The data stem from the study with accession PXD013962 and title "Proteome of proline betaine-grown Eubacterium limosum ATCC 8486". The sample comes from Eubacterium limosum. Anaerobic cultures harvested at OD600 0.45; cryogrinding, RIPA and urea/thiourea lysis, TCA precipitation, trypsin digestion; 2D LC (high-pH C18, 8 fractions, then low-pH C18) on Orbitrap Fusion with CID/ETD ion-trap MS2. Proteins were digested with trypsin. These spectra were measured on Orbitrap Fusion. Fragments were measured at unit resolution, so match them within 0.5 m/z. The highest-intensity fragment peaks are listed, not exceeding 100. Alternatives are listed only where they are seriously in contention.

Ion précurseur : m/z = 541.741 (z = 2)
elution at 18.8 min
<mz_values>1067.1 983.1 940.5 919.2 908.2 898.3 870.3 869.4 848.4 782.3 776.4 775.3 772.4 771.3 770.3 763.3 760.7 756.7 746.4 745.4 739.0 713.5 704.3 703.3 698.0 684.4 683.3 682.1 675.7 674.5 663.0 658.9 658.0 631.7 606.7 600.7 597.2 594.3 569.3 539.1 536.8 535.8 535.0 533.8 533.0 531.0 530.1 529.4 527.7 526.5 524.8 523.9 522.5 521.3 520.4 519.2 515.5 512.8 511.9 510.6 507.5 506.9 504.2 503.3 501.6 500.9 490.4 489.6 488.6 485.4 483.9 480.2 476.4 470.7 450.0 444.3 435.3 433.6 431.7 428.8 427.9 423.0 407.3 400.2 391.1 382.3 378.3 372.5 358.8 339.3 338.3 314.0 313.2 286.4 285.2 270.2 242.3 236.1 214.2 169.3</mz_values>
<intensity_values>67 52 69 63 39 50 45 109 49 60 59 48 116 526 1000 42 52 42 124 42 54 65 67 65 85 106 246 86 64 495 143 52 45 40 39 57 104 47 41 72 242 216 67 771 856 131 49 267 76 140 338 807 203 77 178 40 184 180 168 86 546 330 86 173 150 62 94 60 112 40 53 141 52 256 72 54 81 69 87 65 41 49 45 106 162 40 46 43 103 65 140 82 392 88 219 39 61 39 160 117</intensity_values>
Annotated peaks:
770.3  y(6)
533.0  parent-H2O++
771.3  y(6) 13C
313.2  b(4)
470.7  y(8)++
683.3  y(5)
285.2  a(4)
214.2  b(3)
338.3  y(2)
869.4  y(7)
400.2  b(5)
684.4  y(5) 13C
435.3  y(7)++ or y(3)-H2O
940.5  y(8)
870.3  y(7) 13C
745.4  b(8)
382.3  b(5)-H2O
Peptide candidates:
1. AAAVSDDDYR (99%)
PTMs: none; Calculated mass: 1081.4676 Da; Explained intensity: 31%; Source protein: Pyrroline-5-carboxylate reductase (proC, A0AAC9QS26); Location: 135-144; Species: Eubacterium limosum; Neutral mass: 1081.467 Da